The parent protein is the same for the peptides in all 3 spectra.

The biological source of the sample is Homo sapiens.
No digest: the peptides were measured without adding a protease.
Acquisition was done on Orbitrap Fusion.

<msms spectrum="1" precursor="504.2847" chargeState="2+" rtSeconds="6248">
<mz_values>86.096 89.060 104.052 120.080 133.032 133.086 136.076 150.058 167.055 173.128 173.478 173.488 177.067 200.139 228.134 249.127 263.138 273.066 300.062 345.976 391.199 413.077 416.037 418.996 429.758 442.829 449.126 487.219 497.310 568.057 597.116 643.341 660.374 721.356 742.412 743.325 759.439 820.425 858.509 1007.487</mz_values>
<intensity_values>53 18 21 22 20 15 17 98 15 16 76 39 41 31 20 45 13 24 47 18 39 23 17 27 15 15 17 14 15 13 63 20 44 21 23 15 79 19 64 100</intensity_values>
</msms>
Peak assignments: immonium L/I 86.096, immonium M 104.052, immonium Y 136.076, y1 150.058, a2 200.139, b2 228.134, y2 249.127, int. YV 263.138, b3 391.199, b6-NH3 643.341, b6 660.374, b7-NH3 742.412, b7 759.439, b8 858.509
Putative peptide: NLYVGLVVM, 0.98

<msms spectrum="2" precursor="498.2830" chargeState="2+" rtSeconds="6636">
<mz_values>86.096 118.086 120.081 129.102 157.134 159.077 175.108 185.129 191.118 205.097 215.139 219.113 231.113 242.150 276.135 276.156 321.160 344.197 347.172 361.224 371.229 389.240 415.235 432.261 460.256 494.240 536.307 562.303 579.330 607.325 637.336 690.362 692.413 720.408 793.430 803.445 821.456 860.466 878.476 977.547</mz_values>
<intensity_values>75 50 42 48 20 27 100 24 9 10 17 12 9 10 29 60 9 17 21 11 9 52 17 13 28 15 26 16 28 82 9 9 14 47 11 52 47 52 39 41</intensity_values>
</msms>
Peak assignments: immonium L/I 86.096, y1 118.086, immonium F 120.081, a2 157.134, int. TG 159.077, y2 175.108, b2 185.129, int. FA-CO 191.118, int. GF 205.097, int. LT 215.139, int. FA 219.113, b3 242.150, int. AGF 276.135, y3 276.156, int. AGFA 347.172, y4-H2O 371.229, y4 389.240, a5 432.261, b5 460.256, y5 536.307, a6 579.330, b6 607.325, a7 692.413, b7 720.408, y8-H2O 793.430, b8-H2O 803.445, b8 821.456, b9-H2O 860.466, b9 878.476
Putative peptide: LAGFAFLTGV, 0.99

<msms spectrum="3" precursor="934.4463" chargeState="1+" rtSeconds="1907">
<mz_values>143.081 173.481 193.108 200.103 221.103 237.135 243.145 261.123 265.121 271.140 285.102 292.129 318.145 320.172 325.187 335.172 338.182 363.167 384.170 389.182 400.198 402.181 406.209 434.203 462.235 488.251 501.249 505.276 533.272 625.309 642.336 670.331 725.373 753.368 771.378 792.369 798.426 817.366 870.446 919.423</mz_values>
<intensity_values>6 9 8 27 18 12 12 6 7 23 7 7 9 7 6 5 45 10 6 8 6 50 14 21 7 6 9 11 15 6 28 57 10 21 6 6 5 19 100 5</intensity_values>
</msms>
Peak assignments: b2 143.081, b3 200.103, a4 243.145, y2 265.121, b4 271.140, int. GAY 292.129, y3-CH4SO 338.182, int. AGAY 363.167, y3-H2O 384.170, int. YVH 400.198, y3 402.181, a5 406.209, b5 434.203, y4 501.249, a6 505.276, b6 533.272, a7 642.336, b7 670.331, b8-CH4SO 753.368, y7 792.369, b8 817.366, precursor-CH4SO 870.446
Putative peptide: AAGAYVHM(ox)V, 0.99

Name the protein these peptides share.
Bax inhibitor 1 (TMBIM6, P55061).

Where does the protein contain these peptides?
AAGAYVHMV (42-50), LAGFAFLTGV (88-97), NLYVGLVVM (173-181).

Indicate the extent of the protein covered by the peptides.
That is 28 of 237 residues, so 12%.